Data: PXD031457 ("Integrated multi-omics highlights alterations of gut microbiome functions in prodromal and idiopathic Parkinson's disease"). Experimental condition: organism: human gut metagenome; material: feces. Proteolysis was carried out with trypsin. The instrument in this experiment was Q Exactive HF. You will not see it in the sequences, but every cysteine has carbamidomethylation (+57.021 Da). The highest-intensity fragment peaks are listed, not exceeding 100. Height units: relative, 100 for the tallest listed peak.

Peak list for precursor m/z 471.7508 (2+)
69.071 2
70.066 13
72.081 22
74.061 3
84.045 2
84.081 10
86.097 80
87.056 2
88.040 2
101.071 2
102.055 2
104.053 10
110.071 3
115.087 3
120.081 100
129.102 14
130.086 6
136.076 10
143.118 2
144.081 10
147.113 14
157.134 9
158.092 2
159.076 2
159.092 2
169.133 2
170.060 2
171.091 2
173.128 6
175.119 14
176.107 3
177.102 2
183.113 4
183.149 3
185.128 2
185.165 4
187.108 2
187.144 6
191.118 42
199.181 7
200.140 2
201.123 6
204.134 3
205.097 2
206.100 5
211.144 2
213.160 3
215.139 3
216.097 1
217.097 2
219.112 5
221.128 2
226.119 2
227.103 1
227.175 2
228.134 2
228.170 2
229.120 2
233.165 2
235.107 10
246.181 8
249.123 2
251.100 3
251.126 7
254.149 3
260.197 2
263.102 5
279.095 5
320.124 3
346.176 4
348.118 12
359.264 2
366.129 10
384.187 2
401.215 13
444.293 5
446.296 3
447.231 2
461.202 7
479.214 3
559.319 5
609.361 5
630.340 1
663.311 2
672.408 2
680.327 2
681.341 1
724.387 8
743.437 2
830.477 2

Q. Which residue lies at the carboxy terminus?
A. K = lysine.

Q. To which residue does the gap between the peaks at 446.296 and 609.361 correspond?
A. The spacing comes out at 163.065. That corresponds to tyrosine (Y), residue mass 163.063.

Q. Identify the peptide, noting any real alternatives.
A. AFDYSLVK [confident, 99%]

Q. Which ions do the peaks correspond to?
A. imm V (72.081), imm K-NH3 (84.081), imm L/I (86.097), imm D (88.040), imm F (120.081), y1-H2O (129.102), y1-NH3 (130.086), imm Y (136.076), y1 (147.113), int SL-CO (173.128), int SL-H2O (183.113), int LV-CO (185.165), a2 (191.118), int SL (201.123), int LV (213.160), y4-NH3++ (215.139), b2 (219.112), y2-H2O (228.170), int FD-CO (235.107), y2 (246.181), int FD (263.102), int DY (279.095), int DYS-H2O (348.118), y3 (359.264), int DYS (366.129), y4 (446.296), int DYSL (479.214), y5 (609.361), y6 (724.387)

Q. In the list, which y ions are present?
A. y1, y2, y3, y4, y5 and y6.

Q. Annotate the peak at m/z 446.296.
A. That peak, m/z 446.296, is y4: the last 4 residues (SLVK), charge 1+.

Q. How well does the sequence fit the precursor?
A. The calculated value is m/z 471.7502, and the resulting error is +1.3 ppm.

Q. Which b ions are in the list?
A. b2.